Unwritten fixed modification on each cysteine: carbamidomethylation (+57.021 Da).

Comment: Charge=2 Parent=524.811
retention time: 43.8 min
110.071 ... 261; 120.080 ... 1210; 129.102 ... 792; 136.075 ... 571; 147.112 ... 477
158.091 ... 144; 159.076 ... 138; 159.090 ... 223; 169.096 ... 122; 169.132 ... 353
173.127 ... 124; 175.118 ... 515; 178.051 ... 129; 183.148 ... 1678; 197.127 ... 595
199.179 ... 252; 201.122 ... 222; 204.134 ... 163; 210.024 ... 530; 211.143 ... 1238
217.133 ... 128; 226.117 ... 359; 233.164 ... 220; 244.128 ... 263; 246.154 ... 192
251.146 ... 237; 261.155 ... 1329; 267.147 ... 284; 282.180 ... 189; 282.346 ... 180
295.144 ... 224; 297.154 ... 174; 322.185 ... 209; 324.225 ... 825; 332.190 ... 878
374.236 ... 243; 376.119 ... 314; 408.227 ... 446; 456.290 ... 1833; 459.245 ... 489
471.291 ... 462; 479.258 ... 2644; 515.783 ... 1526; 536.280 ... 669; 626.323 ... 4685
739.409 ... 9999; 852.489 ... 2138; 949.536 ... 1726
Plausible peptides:
1. VPILFFANK [99%]
Theoretical neutral mass: 1047.6117 Da
Intensity explained: 76%
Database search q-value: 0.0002
Source protein: ADP-ribosylation factor-like protein 6 (PPAR00522_LOCUS1552, A0A6U0TTM1)
Location: 121-129
Measured neutral mass: 1047.607 Da
Residues whose order the peaks leave open: none
Assignments: {"120.080": "imm. F", "129.102": "y1-H2O", "147.112": "y1", "169.132": "a2", "183.148": "int. PI-CO", "197.127": "b2", "211.143": "int. PI", "244.128": "y2-NH3", "261.155": "y2", "267.147": "int. FF-CO", "295.144": "int. FF", "324.225": "int. PIL", "332.190": "y3", "408.227": "int. LFF", "471.291": "int. PILF", "479.258": "y4", "626.323": "y5", "739.409": "y6", "852.489": "y7", "949.536": "y8"}

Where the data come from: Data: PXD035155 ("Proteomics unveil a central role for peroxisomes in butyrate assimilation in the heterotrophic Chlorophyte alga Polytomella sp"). Origin (species): Polytomella sp. SAG 198.80. The sample: strain: SAG 198.80; material: cells; medium: HAP medium with acetate (1 gC/L); time: exponential growth phase. The peptides result from digestion with trypsin. Mass spectrometer used: Q Exactive HF.